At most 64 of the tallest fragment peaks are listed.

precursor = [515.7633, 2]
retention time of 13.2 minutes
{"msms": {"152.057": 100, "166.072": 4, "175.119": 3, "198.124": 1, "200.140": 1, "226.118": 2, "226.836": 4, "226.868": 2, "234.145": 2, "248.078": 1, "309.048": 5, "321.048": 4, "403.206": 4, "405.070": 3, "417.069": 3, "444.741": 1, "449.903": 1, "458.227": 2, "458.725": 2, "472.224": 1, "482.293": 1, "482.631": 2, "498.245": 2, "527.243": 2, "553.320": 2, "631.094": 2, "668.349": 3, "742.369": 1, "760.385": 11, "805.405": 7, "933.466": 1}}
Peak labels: 175.12 [y1+], 198.12 [a2+], 226.12 [b2+], 403.21 [y6++], 458.23 [y7-H2O++], 458.73 [y7-NH3++], 553.32 [y4+], 668.35 [y5+], 805.41 [y6+], 933.47 [y7+]
Suggested sequence: PQHDQLHR, probability 99%
Mods: none
Calculated mass: 1029.5104 Da
Error: +1.6 ppm
Matched intensity: 15%
Bonds covered: 5 of 7
Stretches of unproven order: Q5-H7

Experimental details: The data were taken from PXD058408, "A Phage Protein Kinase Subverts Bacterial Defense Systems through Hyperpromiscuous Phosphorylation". This sample is of Escherichia coli origin. Sample details: material: cells. Protease used: trypsin. Tandem mass spectra were obtained by HCD.